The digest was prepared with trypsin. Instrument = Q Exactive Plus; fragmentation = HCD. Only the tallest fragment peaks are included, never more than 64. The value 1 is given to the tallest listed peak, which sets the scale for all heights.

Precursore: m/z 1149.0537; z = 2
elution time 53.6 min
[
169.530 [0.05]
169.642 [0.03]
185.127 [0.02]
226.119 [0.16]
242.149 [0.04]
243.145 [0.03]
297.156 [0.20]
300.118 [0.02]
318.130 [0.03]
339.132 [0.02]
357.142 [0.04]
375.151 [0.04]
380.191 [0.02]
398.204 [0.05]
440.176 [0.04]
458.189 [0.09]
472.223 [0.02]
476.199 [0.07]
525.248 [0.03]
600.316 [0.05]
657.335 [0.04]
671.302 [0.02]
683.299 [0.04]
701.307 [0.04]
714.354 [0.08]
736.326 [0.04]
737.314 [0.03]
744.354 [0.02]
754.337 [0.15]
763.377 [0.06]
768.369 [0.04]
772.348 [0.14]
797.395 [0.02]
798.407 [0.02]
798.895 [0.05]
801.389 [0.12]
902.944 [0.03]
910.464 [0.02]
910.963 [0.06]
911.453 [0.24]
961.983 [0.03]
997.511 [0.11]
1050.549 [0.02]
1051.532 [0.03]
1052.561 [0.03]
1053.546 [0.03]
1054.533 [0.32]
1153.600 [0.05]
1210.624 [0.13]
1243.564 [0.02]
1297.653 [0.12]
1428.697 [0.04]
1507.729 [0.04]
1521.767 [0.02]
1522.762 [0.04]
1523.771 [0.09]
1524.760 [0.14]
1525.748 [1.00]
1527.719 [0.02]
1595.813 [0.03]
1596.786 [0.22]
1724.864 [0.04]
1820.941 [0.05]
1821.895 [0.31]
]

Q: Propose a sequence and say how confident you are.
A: TGSETPQAPMSGVGPVSGGPGGFGR[Label:13C(6)15N(4)], near certain, 99%

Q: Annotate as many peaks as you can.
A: 185.127 y1, 226.119 internal-PQ, 242.149 y2, 297.156 internal-PQA, 300.118 internal-SET-18, 318.130 internal-SET, 357.142 b4-18, 375.151 b4, 398.204 internal-TPQA, 458.189 b5-18, 472.223 internal-PMSGV, 476.199 b5, 525.248 internal-PQAPM, 600.316 y6, 657.335 y7, 683.299 b7-18, 701.307 b7, 714.354 y8, 744.354 a8, 754.337 b8-18, 763.377 y17^2+, 772.348 b8, 798.895 y18^2+, 801.389 y9, 902.944 y20-17^2+, 911.453 y20^2+, 961.983 y21^2+, 997.511 y11, 1054.533 y12, 1153.600 y13, 1210.624 y14, 1243.564 b13, 1297.653 y15, 1428.697 y16, 1507.729 y17-18, 1525.748 y17, 1596.786 y18, 1821.895 y20

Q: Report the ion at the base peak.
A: mz=1525.748; ion=y17; description=the last 17 residues (PMSGVGPVSGGPGGFGR), charge 1+

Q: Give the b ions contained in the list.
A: b4, b5, b7, b8 and b13.

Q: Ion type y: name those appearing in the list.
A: y1, y2, y6, y7, y8, y9, y11, y12, y13, y14, y15, y16, y17, y18, y20 and y21.

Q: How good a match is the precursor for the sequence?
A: theoretical_mz=1149.0464; error=+6.4 ppm.